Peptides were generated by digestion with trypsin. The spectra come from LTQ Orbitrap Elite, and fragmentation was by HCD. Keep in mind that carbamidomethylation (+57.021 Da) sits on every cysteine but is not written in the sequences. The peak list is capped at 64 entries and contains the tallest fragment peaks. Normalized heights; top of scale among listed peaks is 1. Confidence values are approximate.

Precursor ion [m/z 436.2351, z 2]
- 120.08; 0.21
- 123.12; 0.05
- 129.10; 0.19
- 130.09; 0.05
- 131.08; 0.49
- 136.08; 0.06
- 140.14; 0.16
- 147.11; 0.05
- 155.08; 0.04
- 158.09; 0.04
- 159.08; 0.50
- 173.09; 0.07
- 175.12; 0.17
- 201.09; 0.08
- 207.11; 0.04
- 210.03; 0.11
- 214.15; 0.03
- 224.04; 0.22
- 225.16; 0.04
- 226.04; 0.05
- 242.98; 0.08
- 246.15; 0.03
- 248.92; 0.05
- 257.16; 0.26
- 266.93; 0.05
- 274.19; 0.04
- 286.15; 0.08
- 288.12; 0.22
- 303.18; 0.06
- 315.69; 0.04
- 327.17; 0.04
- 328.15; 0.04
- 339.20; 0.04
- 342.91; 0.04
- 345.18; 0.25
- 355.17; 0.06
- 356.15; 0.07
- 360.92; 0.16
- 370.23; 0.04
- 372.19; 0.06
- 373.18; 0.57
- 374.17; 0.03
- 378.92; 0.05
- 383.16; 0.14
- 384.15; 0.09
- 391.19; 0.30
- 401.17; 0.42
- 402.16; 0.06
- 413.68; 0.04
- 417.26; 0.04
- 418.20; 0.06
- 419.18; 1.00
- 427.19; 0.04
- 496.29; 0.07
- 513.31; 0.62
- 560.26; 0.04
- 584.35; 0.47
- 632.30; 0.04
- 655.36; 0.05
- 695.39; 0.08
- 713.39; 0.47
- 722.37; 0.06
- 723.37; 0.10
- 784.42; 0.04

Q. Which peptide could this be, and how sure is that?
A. {"SAEAPLQR": 0.99}

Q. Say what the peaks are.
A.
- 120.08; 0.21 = ?
- 123.12; 0.05 = ?
- 129.10; 0.19 = ?
- 130.09; 0.05 = ?
- 131.08; 0.49 = a2+
- 136.08; 0.06 = ?
- 140.14; 0.16 = ?
- 147.11; 0.05 = ?
- 155.08; 0.04 = ?
- 158.09; 0.04 = y1-NH3+
- 159.08; 0.50 = b2+
- 173.09; 0.07 = ?
- 175.12; 0.17 = y1+
- 201.09; 0.08 = ?
- 207.11; 0.04 = ?
- 210.03; 0.11 = ?
- 214.15; 0.03 = ?
- 224.04; 0.22 = ?
- 225.16; 0.04 = ?
- 226.04; 0.05 = ?
- 242.98; 0.08 = ?
- 246.15; 0.03 = ?
- 248.92; 0.05 = ?
- 257.16; 0.26 = y4++
- 266.93; 0.05 = ?
- 274.19; 0.04 = ?
- 286.15; 0.08 = y2-NH3+
- 288.12; 0.22 = b3+
- 303.18; 0.06 = y2+
- 315.69; 0.04 = ?
- 327.17; 0.04 = ?
- 328.15; 0.04 = ?
- 339.20; 0.04 = internal PLQ
- 342.91; 0.04 = ?
- 345.18; 0.25 = ?
- 355.17; 0.06 = ?
- 356.15; 0.07 = ?
- 360.92; 0.16 = ?
- 370.23; 0.04 = ?
- 372.19; 0.06 = ?
- 373.18; 0.57 = ?
- 374.17; 0.03 = ?
- 378.92; 0.05 = ?
- 383.16; 0.14 = ?
- 384.15; 0.09 = ?
- 391.19; 0.30 = ?
- 401.17; 0.42 = ?
- 402.16; 0.06 = ?
- 413.68; 0.04 = ?
- 417.26; 0.04 = ?
- 418.20; 0.06 = ?
- 419.18; 1.00 = ?
- 427.19; 0.04 = ?
- 496.29; 0.07 = y4-NH3+
- 513.31; 0.62 = y4+
- 560.26; 0.04 = ?
- 584.35; 0.47 = y5+
- 632.30; 0.04 = ?
- 655.36; 0.05 = ?
- 695.39; 0.08 = y6-H2O+
- 713.39; 0.47 = y6+
- 722.37; 0.06 = ?
- 723.37; 0.10 = ?
- 784.42; 0.04 = ?

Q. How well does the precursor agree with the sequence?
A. Calculated m/z 436.2352 implies an error of -0.3 ppm.

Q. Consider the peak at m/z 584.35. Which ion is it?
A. The peak at m/z 584.35 is y5+: the last 5 residues (APLQR), charge 1+.

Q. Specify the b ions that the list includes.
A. b2 and b3.

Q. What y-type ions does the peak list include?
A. y1, y2, y4, y5 and y6.